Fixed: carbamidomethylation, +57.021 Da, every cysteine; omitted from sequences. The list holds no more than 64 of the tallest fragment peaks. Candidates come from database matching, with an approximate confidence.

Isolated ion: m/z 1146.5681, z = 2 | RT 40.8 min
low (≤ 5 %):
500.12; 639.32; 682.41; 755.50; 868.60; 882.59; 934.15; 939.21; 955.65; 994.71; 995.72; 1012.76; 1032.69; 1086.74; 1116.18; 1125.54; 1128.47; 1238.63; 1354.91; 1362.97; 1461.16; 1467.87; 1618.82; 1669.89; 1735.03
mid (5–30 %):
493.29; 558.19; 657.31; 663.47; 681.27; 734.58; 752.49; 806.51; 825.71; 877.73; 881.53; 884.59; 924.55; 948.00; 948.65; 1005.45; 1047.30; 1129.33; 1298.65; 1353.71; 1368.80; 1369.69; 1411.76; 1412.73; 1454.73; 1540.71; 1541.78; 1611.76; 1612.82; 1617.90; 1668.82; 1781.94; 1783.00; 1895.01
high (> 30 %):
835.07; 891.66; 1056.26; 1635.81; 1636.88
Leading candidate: DIEAEVPAVKDMLEAGILDTY, almost certain, 99%
Precursor mass error: -1.1 ppm
Matched intensity: 82%
Backbone bonds with an ion: 14 of 20
Protein's organism: Homo sapiens
Observed mass: 2291.122 Da
Order not fixed by the main ion series: D1-I2, E3-E5, P7-A8, K10-D11, D19-T20
Assigned peaks:
mz,ion
493.29,y4-H2O+
558.19,b5+
639.32,b6-H2O+
657.31,b6+
663.47,y6-H2O+
681.27,y6+
682.41,y6+ 13C
752.49,y7+
835.07,b16++
881.53,y8+
882.59,y8+ 13C
891.66,b17++
924.55,b9+
948.00,b18++
994.71,y9+
995.72,y9+ 13C
1032.69,y19++
1056.26,b20++
1125.54,y10+
1298.65,b12+
1368.80,y12+
1369.69,y12+ 13C
1411.76,b13+
1412.73,b13+ 13C
1467.87,y13+
1540.71,b14+
1541.78,b14+ 13C
1611.76,b15+
1612.82,b15+ 13C
1617.90,y15-H2O+
1635.81,y15+
1636.88,y15+ 13C
1668.82,b16+
1669.89,b16+ 13C
1735.03,y16+
1781.94,b17+
1783.00,b17+ 13C
1895.01,b18+

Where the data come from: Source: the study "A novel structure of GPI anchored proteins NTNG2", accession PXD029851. Sampled organism(s): Homo sapiens. Recorded for this sample: strain: Expi293F; material: purified protein from PI-PLC-released cell supernatant; genotype: transient expression of HA-NTNG2; extract: HA affinity purification, in-gel chymotrypsin digest. Digest: chymotrypsin. The measurements were made on LTQ Orbitrap Velos. Expect fragment mass errors of up to 0.5 m/z.